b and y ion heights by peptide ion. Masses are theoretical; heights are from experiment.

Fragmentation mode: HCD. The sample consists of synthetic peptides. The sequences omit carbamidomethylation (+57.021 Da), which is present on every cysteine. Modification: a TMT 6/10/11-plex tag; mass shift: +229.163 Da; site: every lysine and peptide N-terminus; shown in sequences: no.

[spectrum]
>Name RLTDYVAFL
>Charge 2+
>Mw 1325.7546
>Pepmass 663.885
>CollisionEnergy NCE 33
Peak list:
132.102 | 50 y1
279.170 | 340 y2
350.207 | 30 y3
358.219 | 440 b4(2+)
386.271 | 20 b1
439.750 | 190 b5(2+)
489.285 | 440 b6(2+)
524.803 | 999 b7(2+)
598.337 | 380 b8(2+)
715.430 | 80 b4
878.493 | 50 b5
977.562 | 90 b6
1048.599 | 200 b7
1195.667 | 20 b8

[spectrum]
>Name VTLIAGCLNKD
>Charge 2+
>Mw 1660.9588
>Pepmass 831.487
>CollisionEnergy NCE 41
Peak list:
329.239 | 549 b1
430.286 | 999 b2
491.303 | 240 y2
543.370 | 889 b3
605.346 | 250 y3
656.454 | 559 b4
718.430 | 180 y4
727.492 | 320 b5
784.513 | 220 b6
878.460 | 110 y5
935.482 | 370 y6
944.544 | 220 b7
1006.519 | 529 y7
1119.603 | 240 y8
1333.735 | 140 y10

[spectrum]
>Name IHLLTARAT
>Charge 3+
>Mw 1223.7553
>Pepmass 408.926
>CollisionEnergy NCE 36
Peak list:
240.660 | 170 b2(2+)
297.202 | 20 b3(2+)
343.254 | 769 b1
347.204 | 30 y3
418.241 | 170 y4
480.313 | 999 b2
519.289 | 539 y5
593.397 | 80 b3
632.373 | 360 y6
745.457 | 60 y7

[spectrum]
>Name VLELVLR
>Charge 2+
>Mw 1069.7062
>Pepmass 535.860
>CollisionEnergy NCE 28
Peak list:
175.119 | 999 y1
288.203 | 40 y2
329.239 | 370 b1
387.271 | 40 y3
442.323 | 100 b2
500.355 | 509 y4
571.365 | 579 b3
629.398 | 80 y5
684.449 | 290 b4
742.482 | 310 y6
783.518 | 589 b5
896.602 | 340 b6

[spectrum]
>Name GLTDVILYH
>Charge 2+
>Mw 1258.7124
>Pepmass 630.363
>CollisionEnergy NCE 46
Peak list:
156.077 | 569 y1
287.192 | 60 b1
319.140 | 60 y2
400.276 | 70 b2
501.323 | 40 b3
616.350 | 999 b4
715.419 | 220 b5
828.503 | 50 b6

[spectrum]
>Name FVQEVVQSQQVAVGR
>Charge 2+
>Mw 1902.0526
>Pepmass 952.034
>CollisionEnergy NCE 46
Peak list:
175.119 | 440 y1
232.140 | 140 y2
331.209 | 80 y3
377.239 | 999 b1
402.246 | 130 y4
476.307 | 430 b2
501.314 | 80 y5
604.366 | 430 b3
629.373 | 50 y6
733.408 | 889 b4
757.432 | 40 y7
832.477 | 450 b5
844.464 | 60 y8
931.545 | 170 b6
972.522 | 50 y9
1059.604 | 50 b7
1071.591 | 50 y10
1146.636 | 10 b8
1170.659 | 50 y11
1299.702 | 30 y12
1427.760 | 10 y13
1526.828 | 10 y14

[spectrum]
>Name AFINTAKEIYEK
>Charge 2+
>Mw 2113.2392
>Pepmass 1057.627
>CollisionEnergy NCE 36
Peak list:
301.207 | 679 b1
376.276 | 979 y1
448.276 | 999 b2
505.318 | 350 y2
561.360 | 519 b3
602.876 | 130 b7(2+)
634.387 | 90 y6(2+)
667.398 | 330 b8(2+)
668.382 | 579 y3
669.905 | 90 y7(2+)
675.403 | 450 b4
720.429 | 160 y8(2+)
723.940 | 200 b9(2+)
776.450 | 270 b5
777.451 | 240 y9(2+)
781.466 | 290 y4
805.471 | 150 b10(2+)
833.993 | 130 y10(2+)
847.488 | 180 b6
869.993 | 200 b11(2+)
907.527 | 290 y11(2+)
910.508 | 250 y5
1204.745 | 160 b7
1267.766 | 150 y6
1333.788 | 250 b8
1338.803 | 110 y7
1439.851 | 70 y8
1446.872 | 120 b9
1553.894 | 110 y9
1609.935 | 70 b10
1666.978 | 50 y10

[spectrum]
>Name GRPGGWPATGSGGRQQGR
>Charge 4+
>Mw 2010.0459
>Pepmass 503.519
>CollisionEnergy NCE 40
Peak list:
175.119 | 619 y1
222.150 | 120 b2(2+)
232.140 | 120 y2
327.698 | 120 b5(2+)
360.199 | 120 y3
391.202 | 80 y12(3+)
420.738 | 679 b6(2+)
423.220 | 40 y8(2+)
443.293 | 40 b2
451.731 | 130 y9(2+)
469.264 | 150 b7(2+)
472.236 | 70 y14(3+)
488.258 | 290 y4
502.255 | 320 y10(2+)
504.782 | 340 b8(2+)
508.606 | 70 b14(3+)
537.774 | 509 y11(2+)
555.306 | 100 b9(2+)
583.817 | 180 b10(2+)
586.300 | 999 y12(2+)
593.978 | 40 b16(3+)
612.985 | 80 b17(3+)
627.333 | 100 b11(2+)
655.844 | 80 b12(2+)
679.340 | 50 y13(2+)
684.354 | 210 b13(2+)
707.850 | 50 y14(2+)
736.361 | 80 y15(2+)
784.887 | 190 y16(2+)
840.468 | 80 b6

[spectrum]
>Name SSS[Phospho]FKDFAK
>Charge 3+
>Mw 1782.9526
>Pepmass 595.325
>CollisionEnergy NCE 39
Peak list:
317.202 | 380 b1
376.276 | 569 y1
404.234 | 190 b2
447.313 | 400 y2
533.837 | 220 y5(2+)
594.381 | 999 y3
607.371 | 500 y6(2+)
709.408 | 310 y4

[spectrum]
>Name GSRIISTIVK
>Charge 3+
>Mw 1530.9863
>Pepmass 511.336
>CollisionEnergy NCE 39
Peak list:
238.176 | 10 y2(2+)
265.666 | 430 b3(2+)
287.192 | 60 b1
322.208 | 70 b4(2+)
374.224 | 40 b2
376.276 | 749 y1
378.750 | 50 b5(2+)
388.758 | 40 y5(2+)
422.266 | 120 b6(2+)
472.790 | 230 b7(2+)
475.344 | 999 y2
529.332 | 310 b8(2+)
530.325 | 70 b3
578.866 | 200 b9(2+)
588.428 | 270 y3
643.409 | 40 b4
756.493 | 20 b5
776.508 | 270 y5
889.592 | 70 y6
944.573 | 40 b7
1002.676 | 40 y7
1057.657 | 60 b8
1156.725 | 40 b9